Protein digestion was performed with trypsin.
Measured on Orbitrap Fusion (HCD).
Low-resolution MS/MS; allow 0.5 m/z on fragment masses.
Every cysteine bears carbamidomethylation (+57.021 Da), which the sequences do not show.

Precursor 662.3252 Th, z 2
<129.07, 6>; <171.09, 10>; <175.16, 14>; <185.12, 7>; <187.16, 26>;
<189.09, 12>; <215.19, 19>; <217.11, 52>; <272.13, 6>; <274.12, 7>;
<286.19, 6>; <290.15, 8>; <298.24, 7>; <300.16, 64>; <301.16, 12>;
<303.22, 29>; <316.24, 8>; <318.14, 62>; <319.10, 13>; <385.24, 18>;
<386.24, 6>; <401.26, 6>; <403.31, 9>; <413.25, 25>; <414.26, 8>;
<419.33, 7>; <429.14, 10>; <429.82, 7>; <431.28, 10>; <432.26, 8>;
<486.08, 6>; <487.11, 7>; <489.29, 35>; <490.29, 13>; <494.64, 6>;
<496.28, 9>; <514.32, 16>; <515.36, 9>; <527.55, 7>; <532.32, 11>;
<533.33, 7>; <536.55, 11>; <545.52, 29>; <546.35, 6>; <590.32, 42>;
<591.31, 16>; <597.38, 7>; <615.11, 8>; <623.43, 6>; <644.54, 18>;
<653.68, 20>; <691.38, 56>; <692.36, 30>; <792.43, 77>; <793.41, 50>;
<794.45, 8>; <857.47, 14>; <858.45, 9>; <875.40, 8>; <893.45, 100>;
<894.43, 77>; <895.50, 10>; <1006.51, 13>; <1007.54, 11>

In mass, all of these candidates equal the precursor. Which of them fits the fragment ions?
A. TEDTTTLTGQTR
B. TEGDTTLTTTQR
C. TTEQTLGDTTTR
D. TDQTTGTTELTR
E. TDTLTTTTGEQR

E

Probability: 99%
Interpreted peaks: 175.16 is y1 | 189.09 is a2 | 217.11 is b2 | 286.19 is y2-NH3 | 290.15 is a3 | 300.16 is b3-H2O | 303.22 is y2 | 318.14 is b3 | 403.31 is a4 | 413.25 is b4-H2O | 431.28 is b4 | 432.26 is y3 | 489.29 is y4 | 490.29 is y4 M+1 | 514.32 is b5-H2O | 532.32 is b5 | 590.32 is y5 | 591.31 is y5 M+1 | 653.68 is prec-H2O++ | 691.38 is y6 | 692.36 is y6 M+1 | 792.43 is y7 | 793.41 is y7 M+1 | 893.45 is y8 | 1006.51 is y9